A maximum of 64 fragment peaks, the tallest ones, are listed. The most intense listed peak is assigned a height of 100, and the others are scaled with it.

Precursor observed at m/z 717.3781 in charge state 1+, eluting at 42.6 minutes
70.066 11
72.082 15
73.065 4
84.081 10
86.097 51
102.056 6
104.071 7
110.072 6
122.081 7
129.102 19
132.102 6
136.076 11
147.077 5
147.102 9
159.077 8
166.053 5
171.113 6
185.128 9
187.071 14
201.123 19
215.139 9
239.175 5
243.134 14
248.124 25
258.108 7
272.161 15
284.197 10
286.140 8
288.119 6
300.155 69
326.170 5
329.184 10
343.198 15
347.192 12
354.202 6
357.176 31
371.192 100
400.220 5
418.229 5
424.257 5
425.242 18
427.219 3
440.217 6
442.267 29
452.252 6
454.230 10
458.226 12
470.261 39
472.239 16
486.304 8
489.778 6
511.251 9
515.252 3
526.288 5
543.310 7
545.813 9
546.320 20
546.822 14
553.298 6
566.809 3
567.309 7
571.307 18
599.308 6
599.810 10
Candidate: GEIAVTGA
Chance of being right: 0.98
Also possible: none
PTMs: none
Chemical formula: C30H52N8O12
Calculated monoisotopic mass: 716.3705 Da
Error: +0.5 ppm
Explained intensity: 61%
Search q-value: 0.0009
Protein: Protein mono-ADP-ribosyltransferase PARP9 (PARP9, Q8IXQ6)
Protein positions: 178-185
Taxon: Homo sapiens
Residues the ladder does not order: G1-E2, G7-A8
Annotated peaks: 147.08 = y2, 248.12 = y3, 347.19 = y4, 418.23 = y5, 187.07 = b2, 300.16 = b3, 371.19 = b4, 470.26 = b5, 571.31 = b6, 329.18 = y4-H2O, 400.22 = y5-H2O, 452.25 = b5-H2O, 553.30 = b6-H2O, 159.08 = a2, 272.16 = a3, 343.20 = a4, 442.27 = a5, 543.31 = a6, 171.11 = internal-AV, 185.13 = internal-IA, 201.12 = internal-VT, 215.14 = internal-EI-CO, 243.13 = internal-EI, 284.20 = internal-IAV, 72.08 = immonium V, 86.10 = immonium L/I, 102.06 = immonium E

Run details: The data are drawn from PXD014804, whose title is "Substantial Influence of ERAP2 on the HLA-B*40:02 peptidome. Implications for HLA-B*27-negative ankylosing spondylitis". Source species: Homo sapiens. The study asks how the aminopeptidase ERAP2 shapes the peptide repertoire presented by HLA-B*40:02, an MHC class I allele linked to ankylosing spondylitis. HLA-B*40:02-bound peptides from wild-type and CRISPR ERAP2-knockout C1R-B*40:02 transfectant cells were compared by label-free quantitative LC-MS/MS, with three independent preparations per cell line. Take into account that no protease digestion was applied to these peptides. Note that the data were acquired on Q Exactive with HCD fragmentation.